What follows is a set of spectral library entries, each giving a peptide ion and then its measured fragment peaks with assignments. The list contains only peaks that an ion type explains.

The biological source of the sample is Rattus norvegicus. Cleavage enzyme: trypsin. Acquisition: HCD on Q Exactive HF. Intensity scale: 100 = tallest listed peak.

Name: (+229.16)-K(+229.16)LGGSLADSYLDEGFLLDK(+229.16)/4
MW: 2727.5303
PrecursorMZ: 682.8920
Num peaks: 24
102.055 13 Imm-E
120.081 100 Imm-F
136.076 33 Imm-Y
229.118 6 int(LD)
230.171 25 tag ion
245.077 15 int(DE)
302.098 8 int(DEG)
376.276 67 y1
491.304 58 y2
507.838 6 b6^2
543.357 8 b7^2
600.874 23 b8^2
604.388 88 y3
635.380 16 b9-H2O^2
644.386 43 b9^2
716.914 13 b10-H2O^2
717.482 23 y4
725.922 37 b10^2
773.459 6 b11-H2O^2
782.462 25 b11^2
839.977 36 b12^2
904.493 13 b13^2
933.009 42 b14^2
1006.534 7 b15^2
Estimated confidence: secure